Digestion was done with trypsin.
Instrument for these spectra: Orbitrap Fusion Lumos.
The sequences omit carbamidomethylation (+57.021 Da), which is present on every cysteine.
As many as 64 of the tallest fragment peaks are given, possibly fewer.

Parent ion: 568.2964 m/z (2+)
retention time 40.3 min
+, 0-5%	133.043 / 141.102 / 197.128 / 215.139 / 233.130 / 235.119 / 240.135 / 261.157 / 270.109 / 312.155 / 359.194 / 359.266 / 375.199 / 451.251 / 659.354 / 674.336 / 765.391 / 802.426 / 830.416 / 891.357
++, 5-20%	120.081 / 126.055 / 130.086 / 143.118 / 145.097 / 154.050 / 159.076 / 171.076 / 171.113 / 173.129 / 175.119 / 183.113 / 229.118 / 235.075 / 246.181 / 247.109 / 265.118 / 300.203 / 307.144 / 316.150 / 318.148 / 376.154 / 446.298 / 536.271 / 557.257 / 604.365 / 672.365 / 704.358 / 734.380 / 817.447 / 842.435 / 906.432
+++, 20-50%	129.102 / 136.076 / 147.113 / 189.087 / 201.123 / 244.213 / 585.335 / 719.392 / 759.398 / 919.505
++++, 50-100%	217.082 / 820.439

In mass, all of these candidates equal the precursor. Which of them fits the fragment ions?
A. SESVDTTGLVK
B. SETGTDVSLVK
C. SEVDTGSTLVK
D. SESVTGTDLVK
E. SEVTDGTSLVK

The answer is SEVTDGTSLVK, option E. The counts of b and y ions that match are 5 for A, 6 for B, 8 for C, 5 for D and 10 for E.

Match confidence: 0.99
Peak assignments: 147.113: y1 +K, 246.181: y2 +V, 359.266: y3 +L, 446.298: y4 +S, 604.365: y6 +GT, 719.392: y7 +D, 820.439: y8 +T, 919.505: y9 +V, 217.082: b2 +SE, 316.150: b3 +V, 129.102: y1-H2O, 130.086: y1-NH3, 802.426: y8-H2O, 451.251: y9-H2O^2+, 189.087: a2, 359.194: int GTSL